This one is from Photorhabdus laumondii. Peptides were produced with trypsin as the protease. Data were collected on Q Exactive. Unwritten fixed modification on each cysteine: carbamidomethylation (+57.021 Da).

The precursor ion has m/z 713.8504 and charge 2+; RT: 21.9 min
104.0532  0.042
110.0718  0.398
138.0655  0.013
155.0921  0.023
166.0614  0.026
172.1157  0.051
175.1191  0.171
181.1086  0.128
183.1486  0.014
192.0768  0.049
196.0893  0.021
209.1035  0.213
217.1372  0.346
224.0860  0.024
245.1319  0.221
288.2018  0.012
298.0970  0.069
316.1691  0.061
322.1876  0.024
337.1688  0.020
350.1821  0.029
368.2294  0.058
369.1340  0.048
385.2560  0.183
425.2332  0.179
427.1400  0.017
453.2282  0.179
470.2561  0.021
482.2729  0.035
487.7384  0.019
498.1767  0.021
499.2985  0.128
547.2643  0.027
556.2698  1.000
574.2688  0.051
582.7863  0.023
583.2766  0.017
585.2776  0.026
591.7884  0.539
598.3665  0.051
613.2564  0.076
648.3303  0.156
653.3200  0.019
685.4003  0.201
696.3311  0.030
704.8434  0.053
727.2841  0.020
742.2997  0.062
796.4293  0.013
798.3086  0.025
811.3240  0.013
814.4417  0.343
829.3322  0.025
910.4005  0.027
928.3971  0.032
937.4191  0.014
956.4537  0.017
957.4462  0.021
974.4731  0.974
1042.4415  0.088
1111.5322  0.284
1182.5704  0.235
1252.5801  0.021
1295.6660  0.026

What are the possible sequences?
{"MLAHCESVNPIR": "99%"}

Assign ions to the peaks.
104.0532  imm(M)
110.0718  imm(H)
175.1191  y1+
181.1086  int. AH-CO
209.1035  int. AH
217.1372  a2+
245.1319  b2+
288.2018  y2+
298.0970  int. HC
316.1691  b3+
322.1876  int. LAH
368.2294  y3-NH3+
369.1340  int. AHC
385.2560  y3+
425.2332  a4+
427.1400  int. HCE
453.2282  b4+
482.2729  y4-NH3+
487.7384  y8++
498.1767  int. AHCE
499.2985  y4+
547.2643  y9-H2O++
556.2698  y9++
582.7863  y10-H2O++
583.2766  y10-NH3++
591.7884  y10++
598.3665  y5+
613.2564  b5+
648.3303  y11++
685.4003  y6+
704.8434  prec-H2O++
742.2997  b6+
796.4293  y7-H2O+
811.3240  b7-H2O+
814.4417  y7+
829.3322  b7+
928.3971  b8+
956.4537  y8-H2O+
957.4462  y8-NH3+
974.4731  y8+
1042.4415  b9+
1111.5322  y9+
1182.5704  y10+
1252.5801  b11+

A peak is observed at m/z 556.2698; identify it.
The ion y9++ accounts for m/z 556.2698: the last 9 residues (HCESVNPIR), charge 2+.

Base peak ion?
That peak, m/z 556.2698, is y9++: the last 9 residues (HCESVNPIR), charge 2+.

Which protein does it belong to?
Enoyl-[acyl-carrier-protein] reductase [NADH] (fabI, A0A6L9JFZ7), residues 206 to 217.

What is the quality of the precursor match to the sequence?
Computed m/z 713.8501, giving +0.4 ppm error.